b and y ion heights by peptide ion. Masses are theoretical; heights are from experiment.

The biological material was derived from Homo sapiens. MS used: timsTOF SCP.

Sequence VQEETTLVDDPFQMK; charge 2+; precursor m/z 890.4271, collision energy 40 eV
486.219;100 "b_4"
278.153;93 "y_2"
650.333;88 "y_5"
1092.539;87 "y_9"
688.315;84 "b_6"
1193.587;80 "y_10"
587.267;74 "b_5"
801.399;73 "b_7"
880.387;72 "y_7"
406.212;69 "y_3"
765.360;64 "y_6"
979.455;61 "y_8"
1294.635;59 "y_11"
1423.677;59 "y_12"
1227.574;50 "b_11"
1130.521;43 "b_10"
1552.720;34 "y_13"
357.177;29 "b_3"
900.467;28 "b_8"

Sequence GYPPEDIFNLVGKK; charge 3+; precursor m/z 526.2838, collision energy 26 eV
678.880;100 "y_12++"
332.229;54 "y_3"
431.298;54 "y_4"
544.382;35 "y_5"
658.425;31 "y_6"
805.493;20 "y_7"
630.353;17 "y_11++"

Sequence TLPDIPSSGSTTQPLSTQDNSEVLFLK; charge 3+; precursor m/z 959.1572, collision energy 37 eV
647.338;100 "y_11++"
1331.166;91 "y_25++"
407.265;75 "y_3"
520.349;72 "y_4"
795.922;67 "y_14++"
960.999;61 "y_17++"
540.303;59 "b_5"
427.219;53 "b_4"
1192.621;48 "y_10"
619.418;41 "y_5"
1285.627;33 "b_13"
955.473;20 "b_10"

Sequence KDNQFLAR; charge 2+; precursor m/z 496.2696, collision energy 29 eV
359.240;100 "y_3"
633.299;77 "b_5"
863.437;73 "y_7"
746.383;70 "b_6"
506.309;55 "y_4"
358.172;43 "b_3"
748.410;38 "y_6"
634.367;8 "y_5"

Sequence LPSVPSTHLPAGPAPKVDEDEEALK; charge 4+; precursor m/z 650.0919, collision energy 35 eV
833.420;100 "y_16++"
589.319;99 "y_5"
784.894;83 "y_15++"
948.416;74 "y_8"
397.245;71 "b_4"

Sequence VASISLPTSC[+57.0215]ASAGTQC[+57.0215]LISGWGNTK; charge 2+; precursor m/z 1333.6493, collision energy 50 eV
419.225;100 "y_4"
571.345;86 "b_6"
458.261;65 "b_5"
662.326;55 "y_6"
605.304;47 "y_5"
248.160;45 "y_2"
749.358;36 "y_7"
862.442;28 "y_8"
1245.614;26 "b_13"
1087.545;13 "b_11"